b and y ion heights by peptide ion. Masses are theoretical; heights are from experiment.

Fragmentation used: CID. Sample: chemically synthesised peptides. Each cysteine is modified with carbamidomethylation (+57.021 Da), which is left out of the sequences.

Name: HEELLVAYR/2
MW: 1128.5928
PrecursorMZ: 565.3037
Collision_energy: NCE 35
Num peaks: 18
175.119 40 y1
267.109 340 b2
338.182 50 y2
361.198 20 b6²⁺
396.151 120 b3
396.716 30 b7²⁺
409.219 180 y3
432.253 10 y7²⁺
508.288 260 y4
509.235 240 b4
621.372 320 y5
622.320 260 b5
721.388 130 b6
734.456 360 y6
792.425 100 b7
863.499 999 y7
955.488 50 b8
992.541 569 y8

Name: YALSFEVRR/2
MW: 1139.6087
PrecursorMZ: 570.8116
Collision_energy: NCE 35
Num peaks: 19
175.119 350 y1
235.108 609 b2
331.220 60 y2
348.192 130 b3
353.703 100 y5²⁺
397.219 300 y6²⁺
430.288 619 y3
435.224 100 b4
453.761 709 y7²⁺
489.280 340 y8²⁺
559.331 140 y4
582.292 20 b5
706.399 210 y5
711.335 90 b6
793.432 310 y6
810.403 20 b7
906.516 130 y7
966.504 999 b8
977.553 20 y8

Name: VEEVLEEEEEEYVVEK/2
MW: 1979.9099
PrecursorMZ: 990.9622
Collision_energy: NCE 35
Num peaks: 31
358.161 190 b3
375.224 490 y3
457.229 160 b4
474.292 340 y4
570.313 210 b5
577.267 10 y9²⁺
637.356 430 y5
641.788 10 y10²⁺
699.356 310 b6
762.851 30 y12²⁺
766.398 350 y6
812.385 20 y13²⁺
828.399 340 b7
876.907 220 y14²⁺
895.441 440 y7
941.428 20 y15²⁺
957.441 330 b8
1024.483 529 y8
1086.484 250 b9
1153.526 799 y9
1215.526 230 b10
1282.568 999 y10
1344.569 330 b11
1411.611 959 y11
1507.632 400 b12
1524.695 619 y12
1606.701 609 b13
1623.764 140 y13
1705.769 300 b14
1752.806 40 y14
1834.812 120 b15

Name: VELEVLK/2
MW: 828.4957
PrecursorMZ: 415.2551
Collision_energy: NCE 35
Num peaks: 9
147.113 10 y1
229.118 340 b2
260.197 20 y2
342.202 20 b3
359.265 20 y3
488.308 70 y4
601.392 999 y5
683.397 20 b6
730.435 160 y6

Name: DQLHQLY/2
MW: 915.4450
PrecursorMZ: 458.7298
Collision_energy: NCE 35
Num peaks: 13
182.081 519 y1
244.093 150 b2
295.165 50 y2
337.187 10 y5²⁺
357.177 40 b3
368.193 150 b6²⁺
401.216 20 y6²⁺
423.224 30 y3
494.236 30 b4
560.283 90 y4
622.294 70 b5
673.367 240 y5
735.378 999 b6

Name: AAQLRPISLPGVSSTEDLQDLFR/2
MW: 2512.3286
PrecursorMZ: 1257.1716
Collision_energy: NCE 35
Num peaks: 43
435.271 310 y3
540.325 100 b5
550.298 40 y4
645.880 10 b13²⁺
655.815 20 y11²⁺
678.357 20 y5
705.349 10 y12²⁺
733.860 10 y13²⁺
750.462 40 b7
782.386 10 y14²⁺
791.441 999 y6
837.494 40 b8
838.928 30 y15²⁺
882.444 30 y16²⁺
906.468 190 y7
950.578 150 b9
982.526 10 b19²⁺
1035.510 40 y8
1047.631 20 b10
1065.563 50 y19²⁺
1096.582 10 b21²⁺
1104.652 30 b11
1122.105 20 y20²⁺
1136.558 50 y9
1170.116 10 b22²⁺
1186.134 50 y21²⁺
1203.721 110 b12
1221.653 40 y22²⁺
1223.590 60 y10
1290.753 30 b13
1310.622 70 y11
1377.785 30 b14
1409.691 20 y12
1466.712 20 y13
1478.833 20 b15
1563.765 340 y14
1607.875 150 b16
1676.849 40 y15
1722.902 839 b17
1763.881 60 y16
1835.986 20 b18
1964.045 30 b19
1974.018 190 y18

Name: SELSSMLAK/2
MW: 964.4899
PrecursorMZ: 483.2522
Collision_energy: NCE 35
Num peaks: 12
217.082 480 b2
218.150 60 y2
330.166 140 b3
331.234 40 y3
375.215 40 y7²⁺
417.198 50 b4
462.274 20 y4
549.307 110 y5
636.339 490 y6
748.355 30 b7
749.423 999 y7
819.392 40 b8

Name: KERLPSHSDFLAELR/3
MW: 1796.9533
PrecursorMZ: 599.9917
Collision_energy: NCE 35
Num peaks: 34
175.119 60 y1
258.145 20 b2
288.203 679 y2
301.187 20 y5²⁺
312.695 20 b5²⁺
356.211 20 b6²⁺
374.721 40 y6²⁺
414.246 40 b3
417.246 170 y3
424.741 639 b7²⁺
432.235 20 y7²⁺
468.257 300 b8²⁺
475.751 30 y8²⁺
488.283 320 y4
525.770 569 b9²⁺
527.330 150 b4
544.280 220 y9²⁺
587.796 210 y10²⁺
624.383 40 b5
636.323 80 y11²⁺
655.846 330 b11²⁺
691.365 240 b12²⁺
692.865 170 y12²⁺
711.415 80 b6
748.435 639 y6
755.886 999 b13²⁺
770.915 210 y13²⁺
812.428 160 b14²⁺
835.436 500 y14²⁺
848.474 50 b7
863.462 290 y7
935.506 20 b8
950.494 440 y8
1050.533 10 b9

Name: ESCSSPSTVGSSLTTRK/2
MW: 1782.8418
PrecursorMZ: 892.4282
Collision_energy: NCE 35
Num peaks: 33
303.214 27 y2
377.113 40 b3
404.262 40 y3
425.243 13 y8²⁺
464.145 53 b4
505.309 120 y4
551.177 40 b5
568.817 53 y11²⁺
617.344 253 y12²⁺
618.393 120 y5
648.229 146 b6
660.859 133 y13²⁺
704.376 107 y14²⁺
705.425 120 y6
735.261 40 b7
784.391 280 y15²⁺
792.457 173 y7
819.375 80 b16²⁺
827.907 653 y16²⁺
836.309 93 b8
849.479 919 y8
935.378 53 b9
948.547 200 y9
992.399 27 b10
1049.595 146 y10
1079.431 13 b11
1136.627 67 y11
1233.680 999 y12
1279.547 13 b13
1320.712 173 y13
1380.595 27 b14
1407.744 93 y14
1637.744 53 b16

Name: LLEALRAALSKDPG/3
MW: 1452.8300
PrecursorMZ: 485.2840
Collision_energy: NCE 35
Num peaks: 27
173.092 20 y2
227.175 160 b2
288.119 10 y3
308.669 20 y6²⁺
348.724 20 b6²⁺
356.218 40 b3
384.242 40 b7²⁺
416.214 30 y4
419.761 140 b8²⁺
427.255 30 b4
457.756 30 y9²⁺
476.303 140 b9²⁺
503.246 100 y5
514.298 60 y10²⁺
519.819 20 b10²⁺
540.339 20 b5
549.817 160 y11²⁺
583.866 20 b11²⁺
614.338 999 y12²⁺
616.330 110 y6
641.380 50 b12²⁺
670.880 170 y13²⁺
687.367 20 y7
689.906 10 b13²⁺
758.404 20 y8
767.477 10 b7
838.515 30 b8

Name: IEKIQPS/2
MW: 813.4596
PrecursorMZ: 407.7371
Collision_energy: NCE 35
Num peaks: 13
203.103 819 y2
243.134 400 b2
306.689 10 b5²⁺
331.161 30 y3
351.195 20 y6²⁺
355.216 240 b6²⁺
371.229 60 b3
444.245 20 y4
484.313 90 b4
572.340 999 y5
612.372 789 b5
701.383 340 y6
709.424 20 b6